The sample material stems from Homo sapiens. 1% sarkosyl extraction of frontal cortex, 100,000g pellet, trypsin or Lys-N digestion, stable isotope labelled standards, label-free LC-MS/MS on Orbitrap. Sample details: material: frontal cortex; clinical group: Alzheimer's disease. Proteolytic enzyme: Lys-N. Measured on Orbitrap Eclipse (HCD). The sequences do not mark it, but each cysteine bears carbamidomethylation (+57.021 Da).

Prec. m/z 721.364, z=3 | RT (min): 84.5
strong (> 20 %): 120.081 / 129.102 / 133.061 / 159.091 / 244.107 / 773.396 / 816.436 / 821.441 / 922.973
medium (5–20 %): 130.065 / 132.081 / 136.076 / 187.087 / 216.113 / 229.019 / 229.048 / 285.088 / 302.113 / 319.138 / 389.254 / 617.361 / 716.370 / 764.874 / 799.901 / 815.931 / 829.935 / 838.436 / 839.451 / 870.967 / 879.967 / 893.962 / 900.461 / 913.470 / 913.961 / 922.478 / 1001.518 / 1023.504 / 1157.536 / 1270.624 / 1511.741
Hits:
#1 KFLIDGFPRNQDNLQGWN: high
Formula: C98H144N28O28 | Calculated mass: 2161.0705 Da | Intensity explained: 64% | Bond coverage: 9 of 17 | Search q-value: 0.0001 | From protein: UMP-CMP kinase (CMPK1, P30085) | Organism: Homo sapiens | Residues the ladder does not order: K1-L3, I4-D5, G6-F7, P8-D12
Annotated peaks: immonium W 159.091; y1 133.061; b13^2 773.396; GW internal 244.107; immonium F 120.081; b16^2+i 922.973; b7 821.441; b14^2 829.935; b16^2 922.478; GW-CO internal 216.113; b15^2 893.962; b12^2 716.370; y2-NH3 302.113; y2 319.138; b3 389.254; b16-NH3^2 913.961; b13-NH3^2 764.874; b5 617.361; b16-H2O^2 913.470